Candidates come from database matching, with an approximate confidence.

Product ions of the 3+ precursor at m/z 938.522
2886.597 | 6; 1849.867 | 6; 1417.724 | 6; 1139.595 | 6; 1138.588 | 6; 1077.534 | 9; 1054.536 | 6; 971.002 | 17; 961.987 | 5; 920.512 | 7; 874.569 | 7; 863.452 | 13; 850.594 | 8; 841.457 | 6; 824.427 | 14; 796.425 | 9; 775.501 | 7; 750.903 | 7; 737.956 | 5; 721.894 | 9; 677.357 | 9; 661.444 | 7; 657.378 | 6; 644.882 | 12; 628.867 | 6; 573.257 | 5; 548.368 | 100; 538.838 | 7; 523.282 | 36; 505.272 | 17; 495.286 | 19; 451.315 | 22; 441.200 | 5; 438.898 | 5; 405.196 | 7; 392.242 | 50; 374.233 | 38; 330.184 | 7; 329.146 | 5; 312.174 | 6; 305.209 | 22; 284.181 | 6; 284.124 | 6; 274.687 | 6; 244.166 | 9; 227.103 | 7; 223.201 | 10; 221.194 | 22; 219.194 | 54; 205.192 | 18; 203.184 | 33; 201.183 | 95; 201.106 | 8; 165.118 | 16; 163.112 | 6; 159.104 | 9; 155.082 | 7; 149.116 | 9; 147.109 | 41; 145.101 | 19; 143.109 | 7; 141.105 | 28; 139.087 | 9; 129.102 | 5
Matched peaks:
- 548.368: y2
- 392.242: b1
- 523.282: b2
- 305.209: tag ion
- 451.315: y1
- 495.286: a2
- 505.272: b2-H2O
- 824.427: b5
- 863.452: b11++
- 721.894: b8++
- 796.425: a5
- 677.357: b4
- 874.569: y5
- 775.501: y4
- 920.512: int(PGFK[iTRAQ8plex]GE)
- 661.444: y3
- 750.903: y11++
- 657.378: b7++
- 274.687: y2++
- 284.124: int(EGP)
- 628.867: b6++
- 961.987: b13-NH3++
- 329.146: int(DVN)
Candidates, best first:
1) [iTRAQ8plex]-SMPGFK[iTRAQ8plex]GEGPEVDVNLPK[iTRAQ8plex] (confident)
Mods: an iTRAQ 8-plex tag on the N-terminus, an iTRAQ 8-plex tag on K6 and an iTRAQ 8-plex tag on K18
Calculated mass: 2812.5561 Da
Backbone bonds with an ion: 13 of 17
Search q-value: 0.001
Specificity: one end was not made by the enzyme

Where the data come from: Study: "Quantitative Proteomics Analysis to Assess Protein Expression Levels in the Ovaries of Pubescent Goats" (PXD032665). Biological source: Capra hircus. Conditions of this sample: strain: Anhui white goat; material: ovary; itraq mix: prepubertal and pubertal ovaries. The protease here was trypsin. The instrument used was Q Exactive HF.